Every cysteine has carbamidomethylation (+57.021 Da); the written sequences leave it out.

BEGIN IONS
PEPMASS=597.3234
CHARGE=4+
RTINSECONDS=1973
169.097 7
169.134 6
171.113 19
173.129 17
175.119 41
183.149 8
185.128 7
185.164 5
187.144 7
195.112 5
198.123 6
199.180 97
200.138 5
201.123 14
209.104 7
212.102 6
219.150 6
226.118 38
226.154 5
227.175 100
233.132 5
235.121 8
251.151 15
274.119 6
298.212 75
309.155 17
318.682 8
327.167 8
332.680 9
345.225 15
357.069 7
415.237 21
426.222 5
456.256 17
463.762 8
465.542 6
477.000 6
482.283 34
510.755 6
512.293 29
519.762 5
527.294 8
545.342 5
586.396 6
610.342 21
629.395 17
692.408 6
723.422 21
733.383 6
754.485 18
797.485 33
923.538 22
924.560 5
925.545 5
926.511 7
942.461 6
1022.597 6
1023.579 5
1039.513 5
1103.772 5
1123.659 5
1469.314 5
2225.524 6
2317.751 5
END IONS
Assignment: IRGEAHSWTPQTVSLLQHAVR
Posterior probability: 99%
Close rivals: none
Elemental formula: C105H168N34O30
Calculated mass: 2385.2666 Da
Precursor error: -0.9 ppm
Explained intensity: 25%
Backbone bonds with an ion: 11 of 20
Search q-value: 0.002
Neutral mass: 2385.264 Da
Ions assigned: 175.12 y1, 233.13 y4-NH3²⁺, 309.16 internal TPQ-H2O, 327.17 internal TPQ, 332.68 b6²⁺, 345.23 y3, 456.26 b4, 482.28 y4, 510.76 b9-H2O²⁺, 519.76 b9²⁺, 527.29 b5, 610.34 y5, 723.42 y6, 923.54 y8, 1123.66 y10

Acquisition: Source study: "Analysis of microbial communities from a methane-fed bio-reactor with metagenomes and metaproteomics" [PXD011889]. Microbial communities from a methane-fed bioreactor using selenate as the electron acceptor were studied to link community members to methane oxidation and selenate reduction. Metagenomes from biological replicates served as the protein database for metaproteomic detection of expressed proteins. Urea lysis with sonication, reduction/alkylation, two-step trypsin digestion, high-pH reverse-phase fractionation pooled into four fractions; nanoLC (EASY-nLC 1000) C18 gradient, NSI, Q Exactive Plus data-dependent MS/MS (top 20). Experimental condition: organism: bioreactor microbial community (Methylocystis, Pseudoxanthomonas, Meiothermus); treatment: methane with selenate as electron acceptor. The proteins underwent trypsin digestion. Fragment spectra were generated by HCD and measured on Q Exactive Plus.